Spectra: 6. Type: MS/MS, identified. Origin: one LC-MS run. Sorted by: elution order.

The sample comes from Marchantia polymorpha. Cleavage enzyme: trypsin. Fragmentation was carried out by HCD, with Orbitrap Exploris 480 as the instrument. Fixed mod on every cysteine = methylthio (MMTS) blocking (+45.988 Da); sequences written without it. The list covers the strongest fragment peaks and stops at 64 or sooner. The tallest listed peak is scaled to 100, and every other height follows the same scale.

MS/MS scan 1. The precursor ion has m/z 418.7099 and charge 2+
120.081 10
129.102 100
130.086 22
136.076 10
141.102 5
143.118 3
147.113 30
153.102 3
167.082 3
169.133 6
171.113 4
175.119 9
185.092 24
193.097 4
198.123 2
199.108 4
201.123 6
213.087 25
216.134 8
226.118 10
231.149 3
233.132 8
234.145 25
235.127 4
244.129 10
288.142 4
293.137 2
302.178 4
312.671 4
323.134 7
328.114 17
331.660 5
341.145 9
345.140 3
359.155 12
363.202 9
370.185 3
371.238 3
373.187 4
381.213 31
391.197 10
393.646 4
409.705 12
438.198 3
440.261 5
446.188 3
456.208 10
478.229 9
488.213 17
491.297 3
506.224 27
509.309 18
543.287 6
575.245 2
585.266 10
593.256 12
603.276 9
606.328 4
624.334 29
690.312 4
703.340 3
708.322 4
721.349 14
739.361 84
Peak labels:
129.102  y1-H2O+
739.361  y6+
381.213  y3+
147.113  y1+
624.334  y5+
506.224  DDKF internal
234.145  y2+
213.087  b2+
185.092  a2+
130.086  y1-NH3+
509.309  y4+
328.114  b3+
721.349  y6-H2O+
409.705  prec-H2O++
359.155  DDK internal
120.081  imm(F)
244.129  DK internal
456.208  b4+
585.266  b5-H2O+
391.197  DKF internal
478.229  DKFS internal
363.202  y3-H2O+
603.276  b5+
216.134  y2-H2O+
690.312  b6+
606.328  y5-H2O+
312.671  y5++
491.297  y4-H2O+
370.185  y6++
438.198  b4-H2O+
293.137  b5-H2O++
Proposed sequence: PDDKFSK (99%)
Formula: C37H57N9O13; Calculated monoisotopic mass: 835.4076 Da; Error: -2.8 ppm; Matched intensity: 76%; Backbone bonds with an ion: 6 of 6; Cleavage: one end was not made by the enzyme; Residues whose order the peaks leave open: none

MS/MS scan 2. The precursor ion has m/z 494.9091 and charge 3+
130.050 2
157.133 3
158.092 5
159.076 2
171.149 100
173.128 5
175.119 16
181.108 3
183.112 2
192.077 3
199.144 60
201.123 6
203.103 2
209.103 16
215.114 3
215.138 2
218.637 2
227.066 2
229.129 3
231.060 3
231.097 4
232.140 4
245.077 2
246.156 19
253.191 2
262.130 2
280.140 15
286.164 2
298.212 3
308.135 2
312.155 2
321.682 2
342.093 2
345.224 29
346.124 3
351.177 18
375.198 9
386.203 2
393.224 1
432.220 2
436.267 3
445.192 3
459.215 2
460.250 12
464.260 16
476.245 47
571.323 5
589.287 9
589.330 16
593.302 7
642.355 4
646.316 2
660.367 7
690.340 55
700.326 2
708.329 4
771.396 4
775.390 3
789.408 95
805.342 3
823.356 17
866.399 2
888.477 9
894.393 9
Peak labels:
476.245  y4+
246.156  y2+
351.177  b4+
823.356  b8+
209.103  b2+
589.330  y5+
464.260  b5+
175.119  y1+
280.140  b3+
894.393  b9+
375.198  y3+
593.302  b6+
660.367  y6+
571.323  y5-H2O+
158.092  y1-NH3+
708.329  b7+
642.355  y6-H2O+
436.267  a5+
229.129  y2-NH3+
805.342  b8-H2O+
775.390  y7+
181.108  a2+
866.399  a9+
321.682  y6-H2O++
262.130  b3-H2O+
459.215  y4-NH3+
286.164  y5-H2O++
393.224  HAAI internal
Proposed sequence: AHAAIEDDALTEAR (99%)
Formula: C61H99N19O24; Calculated monoisotopic mass: 1481.7110 Da; Error: -3.7 ppm; Matched intensity: 36%; Backbone bonds with an ion: 12 of 13; Cleavage: one end was not made by the enzyme; Residues whose order the peaks leave open: A1-H2

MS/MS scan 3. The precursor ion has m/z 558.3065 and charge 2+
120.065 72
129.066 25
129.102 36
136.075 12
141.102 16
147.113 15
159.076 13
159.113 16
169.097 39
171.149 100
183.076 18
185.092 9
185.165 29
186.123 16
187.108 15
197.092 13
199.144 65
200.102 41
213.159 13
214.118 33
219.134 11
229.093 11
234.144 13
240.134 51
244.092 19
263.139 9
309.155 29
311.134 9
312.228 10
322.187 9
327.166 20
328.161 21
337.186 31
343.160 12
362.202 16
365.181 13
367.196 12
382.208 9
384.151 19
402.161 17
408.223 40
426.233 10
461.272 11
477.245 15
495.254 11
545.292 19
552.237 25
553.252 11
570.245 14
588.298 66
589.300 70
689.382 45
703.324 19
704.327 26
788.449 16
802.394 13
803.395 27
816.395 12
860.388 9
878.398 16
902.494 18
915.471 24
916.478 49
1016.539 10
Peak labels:
689.382  y6+
129.102  y1-H2O+
214.118  b2+
328.161  b3+
902.494  y8+
186.123  a2+
788.449  y7+
147.113  y1+
197.092  b2-NH3+
234.144  y2+
461.272  y4+
1016.539  y9+
311.134  b3-NH3+
Proposed sequence: VNNVVENLSK (90%)
Formula: C47H82N14O17; Calculated monoisotopic mass: 1114.5982 Da; Error: +0.2 ppm; Matched intensity: 17%; Backbone bonds with an ion: 7 of 9; Cleavage: one end was not made by the enzyme; Residues whose order the peaks leave open: V5-E6, N7-L8

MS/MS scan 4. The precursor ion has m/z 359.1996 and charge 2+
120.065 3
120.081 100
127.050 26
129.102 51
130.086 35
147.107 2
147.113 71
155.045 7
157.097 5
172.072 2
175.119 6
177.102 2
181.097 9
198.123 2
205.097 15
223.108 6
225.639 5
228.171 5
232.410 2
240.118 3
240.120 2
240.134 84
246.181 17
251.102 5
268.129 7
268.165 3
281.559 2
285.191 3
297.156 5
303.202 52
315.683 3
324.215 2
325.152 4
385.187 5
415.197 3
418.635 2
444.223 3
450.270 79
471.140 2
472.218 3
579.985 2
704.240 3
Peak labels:
120.081  imm(F)
240.134  a3+
450.270  y4+
147.113  y1+
303.202  y3+
129.102  y1-H2O+
130.086  y1-NH3+
127.050  a2+
246.181  y2+
205.097  FG internal
155.045  b2+
268.129  b3+
157.097  GV internal
225.639  y4++
228.171  y2-H2O+
472.218  b5+
415.197  b4+
444.223  a5+
285.191  y3-H2O+
177.102  FG-CO internal
Proposed sequence: D(-h2o)GLFGVK (90%)
Formula: C34H52N8O9; Calculated monoisotopic mass: 716.3857 Da; Error: -1.5 ppm; Matched intensity: 89%; Backbone bonds with an ion: 5 of 6; Residues whose order the peaks leave open: D1-G2

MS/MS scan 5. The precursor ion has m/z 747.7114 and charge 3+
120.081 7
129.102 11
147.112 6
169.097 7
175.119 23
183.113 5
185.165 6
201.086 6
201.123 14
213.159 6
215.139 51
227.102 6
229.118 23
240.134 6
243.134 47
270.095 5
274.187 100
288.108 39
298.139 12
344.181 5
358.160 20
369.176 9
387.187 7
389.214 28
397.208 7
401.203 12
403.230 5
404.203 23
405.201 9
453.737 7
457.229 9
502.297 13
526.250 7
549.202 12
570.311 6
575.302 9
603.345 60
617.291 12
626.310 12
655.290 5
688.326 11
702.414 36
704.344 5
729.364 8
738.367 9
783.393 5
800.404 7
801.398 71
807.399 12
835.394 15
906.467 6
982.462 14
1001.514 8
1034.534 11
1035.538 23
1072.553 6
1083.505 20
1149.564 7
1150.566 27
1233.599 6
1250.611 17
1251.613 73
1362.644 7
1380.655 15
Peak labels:
801.398  y7+
1150.566  b11-H2O+
229.118  b2+
358.160  b3+
201.123  a2+
401.203  y7++
298.139  PEA internal
129.102  y1-H2O+
369.176  PAAE internal
575.302  y5+
457.229  b4+
405.201  y3+
1001.514  y9+
397.208  PEAV internal
800.404  b7+
526.250  PEAVE internal
387.187  y3-H2O+
1072.553  y10+
240.134  PAA internal
147.112  y1+
570.311  b5+
344.181  IET internal
704.344  y6+
655.290  PEAVEE internal
783.393  y7-H2O+
Proposed sequence: VEEVIETPAAEASIPEAVEEK selected as M+1 (99%)
Formula: C97H158N22O38; Calculated monoisotopic mass: 2239.1107 Da; Matched intensity: 28%; Backbone bonds with an ion: 12 of 20; Residues whose order the peaks leave open: V1-E2, E6-T7, P8-E11, S13-I14, A17-V18

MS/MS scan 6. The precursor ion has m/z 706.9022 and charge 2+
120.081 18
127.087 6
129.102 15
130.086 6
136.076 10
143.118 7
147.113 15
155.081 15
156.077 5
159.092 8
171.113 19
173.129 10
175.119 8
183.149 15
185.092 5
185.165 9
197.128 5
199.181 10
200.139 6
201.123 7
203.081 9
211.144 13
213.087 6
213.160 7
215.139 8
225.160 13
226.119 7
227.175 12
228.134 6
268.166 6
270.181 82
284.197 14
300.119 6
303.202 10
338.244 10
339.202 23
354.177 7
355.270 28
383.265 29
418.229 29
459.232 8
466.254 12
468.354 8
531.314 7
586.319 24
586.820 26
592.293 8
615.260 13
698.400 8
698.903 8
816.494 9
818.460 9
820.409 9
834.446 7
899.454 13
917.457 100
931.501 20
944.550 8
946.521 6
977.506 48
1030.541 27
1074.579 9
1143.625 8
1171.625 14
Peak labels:
917.457  y9+
270.181  b3+
383.265  b4+
418.229  y4+
355.270  a4+
1030.541  y10+
171.113  b2+
147.113  y1+
183.149  LP-CO internal
129.102  y1-H2O+
615.260  PDSSLN(deam) internal
211.144  LP internal
899.454  y9-H2O+
227.175  IL internal
173.129  SL-CO internal
303.202  y3+
199.181  IL-CO internal
820.409  y8+
185.165  VI-CO internal
459.232  y9++
1143.625  y11+
213.160  VI internal
531.314  y5+
143.118  a2+
201.123  SL internal
213.087  PD internal
130.086  y1-NH3+
300.119  PDS internal
185.092  PD-CO internal
Proposed sequence: LGVILPDSSLN(deam)GVK (99%)
Formula: C63H109N15O21; Calculated monoisotopic mass: 1411.7922 Da; Error: -1.7 ppm; Matched intensity: 56%; Backbone bonds with an ion: 9 of 13; Residues whose order the peaks leave open: L1-G2, D7-S9, G12-V13